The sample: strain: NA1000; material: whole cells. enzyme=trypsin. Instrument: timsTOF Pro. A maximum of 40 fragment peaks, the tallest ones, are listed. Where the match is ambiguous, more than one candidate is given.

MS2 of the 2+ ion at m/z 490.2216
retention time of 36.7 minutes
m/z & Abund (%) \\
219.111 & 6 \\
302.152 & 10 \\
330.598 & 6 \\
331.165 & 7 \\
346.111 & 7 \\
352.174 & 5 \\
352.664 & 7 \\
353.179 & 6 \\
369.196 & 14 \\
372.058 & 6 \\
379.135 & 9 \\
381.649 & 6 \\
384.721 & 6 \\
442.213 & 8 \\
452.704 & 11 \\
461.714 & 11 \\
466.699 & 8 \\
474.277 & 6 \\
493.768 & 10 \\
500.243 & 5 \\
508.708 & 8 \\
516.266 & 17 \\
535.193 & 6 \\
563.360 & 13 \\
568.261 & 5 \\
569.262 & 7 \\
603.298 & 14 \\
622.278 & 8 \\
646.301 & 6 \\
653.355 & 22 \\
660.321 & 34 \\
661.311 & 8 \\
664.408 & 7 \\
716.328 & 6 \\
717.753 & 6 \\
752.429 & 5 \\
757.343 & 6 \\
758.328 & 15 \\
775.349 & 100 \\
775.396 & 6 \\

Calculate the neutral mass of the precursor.
978.429 Da, the result of (m/z minus 1.00728) times 2.

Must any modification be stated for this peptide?
None.

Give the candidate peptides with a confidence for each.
{"GFDGSFHGR": "99%"}

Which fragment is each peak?
y5²⁺ 302.152, y3-NH3 352.174, y3 369.196, y8-H2O²⁺ 452.704, y8²⁺ 461.714, y4 516.266, y5 603.298, y6 660.321, y7-H2O 757.343, y7-NH3 758.328, y7 775.349

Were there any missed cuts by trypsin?
None present.

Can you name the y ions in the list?
y3, y4, y5, y6, y7 and y8.

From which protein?
Acetylornithine aminotransferase 2 (argD2, Q9A652), residues 133 to 141.